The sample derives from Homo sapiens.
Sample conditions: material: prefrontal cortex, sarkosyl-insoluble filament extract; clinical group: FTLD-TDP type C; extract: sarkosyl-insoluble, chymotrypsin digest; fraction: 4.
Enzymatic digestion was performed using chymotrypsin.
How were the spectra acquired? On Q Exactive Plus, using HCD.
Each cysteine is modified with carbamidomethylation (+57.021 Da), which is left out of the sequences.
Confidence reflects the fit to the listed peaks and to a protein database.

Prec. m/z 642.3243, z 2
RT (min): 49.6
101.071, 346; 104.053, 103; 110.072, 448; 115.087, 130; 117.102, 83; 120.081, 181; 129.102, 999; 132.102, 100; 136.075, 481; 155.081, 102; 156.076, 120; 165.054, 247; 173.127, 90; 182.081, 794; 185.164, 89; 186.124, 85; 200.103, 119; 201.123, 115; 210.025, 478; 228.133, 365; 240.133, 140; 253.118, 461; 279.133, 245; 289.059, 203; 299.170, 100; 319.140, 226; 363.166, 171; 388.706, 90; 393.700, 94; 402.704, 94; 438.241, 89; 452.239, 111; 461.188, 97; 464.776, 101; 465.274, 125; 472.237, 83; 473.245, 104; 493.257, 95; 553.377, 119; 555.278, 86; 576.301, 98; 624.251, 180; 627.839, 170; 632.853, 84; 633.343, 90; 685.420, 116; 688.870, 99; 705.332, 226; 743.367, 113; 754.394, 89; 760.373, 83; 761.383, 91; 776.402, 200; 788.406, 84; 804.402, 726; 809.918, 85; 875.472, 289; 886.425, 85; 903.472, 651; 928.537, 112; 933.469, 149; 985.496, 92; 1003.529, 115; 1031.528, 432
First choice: TTNRMTVVQAY, 99%
PTMs: none
Chemical formula: C54H90N16O18S
Theoretical neutral mass: 1282.6340 Da
Mass error: +0.1 ppm
Matched intensity: 43%
Species: Homo sapiens
Neutral mass: 1282.634 Da
Matched peaks:
101.071 → immonium Q
104.053 → immonium M
136.075 → immonium Y
182.081 → y1
253.118 → y2
299.170 → internal-VQA
363.166 → y3-H2O
393.700 → b7-H2O²⁺
402.704 → b7²⁺
452.239 → b8²⁺
473.245 → b4
705.332 → b6
776.402 → a7
804.402 → b7
875.472 → a8
903.472 → b8
1003.529 → a9
1031.528 → b9